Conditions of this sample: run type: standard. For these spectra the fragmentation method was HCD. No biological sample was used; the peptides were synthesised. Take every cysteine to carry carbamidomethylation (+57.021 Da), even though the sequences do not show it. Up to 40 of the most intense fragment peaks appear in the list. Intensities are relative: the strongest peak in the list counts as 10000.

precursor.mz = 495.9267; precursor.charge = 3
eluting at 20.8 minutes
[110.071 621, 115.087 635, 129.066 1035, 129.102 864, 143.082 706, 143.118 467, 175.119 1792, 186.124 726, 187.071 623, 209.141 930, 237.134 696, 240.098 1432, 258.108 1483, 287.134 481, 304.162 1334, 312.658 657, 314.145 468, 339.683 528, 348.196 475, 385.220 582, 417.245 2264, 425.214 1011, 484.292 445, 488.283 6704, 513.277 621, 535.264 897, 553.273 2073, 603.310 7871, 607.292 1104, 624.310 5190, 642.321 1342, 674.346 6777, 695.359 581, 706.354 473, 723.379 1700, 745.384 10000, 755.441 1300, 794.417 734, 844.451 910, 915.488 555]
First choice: EQGKQAVAADALER (prob. 99%)
Monoisotopic mass: 1484.7583 Da
Cleavages seen: 10 of 13
Measured neutral mass: 1484.758 Da
Annotation:
* 745.384 = y7
* 603.310 = y5
* 674.346 = y6
* 488.283 = y4
* 624.310 = b6-H2O
* 417.245 = y3
* 553.273 = b5-H2O
* 175.119 = y1
* 723.379 = b7-H2O
* 258.108 = b2
* 240.098 = b2-H2O
* 642.321 = b6
* 304.162 = y2
* 425.214 = b4-H2O
* 844.451 = y8
* 535.264 = b11^2
* 794.417 = b8-H2O
* 186.124 = GK internal
* 143.082 = AA internal
* 312.658 = b6-H2O^2
* 115.087 = AA-CO internal
* 187.071 = AD internal
* 513.277 = y10-H2O^2
* 385.220 = GKQA internal
* 915.488 = y9
* 287.134 = a3